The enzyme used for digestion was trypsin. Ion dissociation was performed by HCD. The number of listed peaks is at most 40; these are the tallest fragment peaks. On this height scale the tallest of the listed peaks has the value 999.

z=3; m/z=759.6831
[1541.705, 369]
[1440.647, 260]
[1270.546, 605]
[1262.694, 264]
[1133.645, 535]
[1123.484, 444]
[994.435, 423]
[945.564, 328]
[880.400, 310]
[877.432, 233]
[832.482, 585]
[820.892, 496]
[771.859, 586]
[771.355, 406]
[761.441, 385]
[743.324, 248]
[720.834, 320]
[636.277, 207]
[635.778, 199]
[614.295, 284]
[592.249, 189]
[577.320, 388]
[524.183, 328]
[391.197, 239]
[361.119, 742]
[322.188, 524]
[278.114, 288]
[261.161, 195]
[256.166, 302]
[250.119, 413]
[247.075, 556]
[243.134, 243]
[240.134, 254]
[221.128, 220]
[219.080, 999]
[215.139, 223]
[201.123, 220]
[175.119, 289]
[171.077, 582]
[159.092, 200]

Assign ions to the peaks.
175.12 y1+ +R
322.19 y2+ +F
614.30 y4+ +YE
880.40 y6+ +HE
994.44 y7+ +N
1123.48 y8+ +E
1270.55 y9+ +F
635.78 y9++
1440.65 y11+ +GL
720.83 y11++
1541.71 y12+ +T
771.36 y12++
820.89 y13++ +V
877.43 y14++ +I
247.08 b2+ +DM
361.12 b3+ +N
524.18 b4+ +Y
219.08 a2+
201.12 int VT
250.12 int NY-CO
261.16 int LF
278.11 int NY
391.20 int NYI
636.28 y9++ M+1
771.86 y12++ M+1

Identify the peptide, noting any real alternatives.
DMNYIVTGLFENHEYEFR (99%)

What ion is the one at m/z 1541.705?
The ion y12+ accounts for m/z 1541.705: the last 12 residues (TGLFENHEYEFR), charge 1+.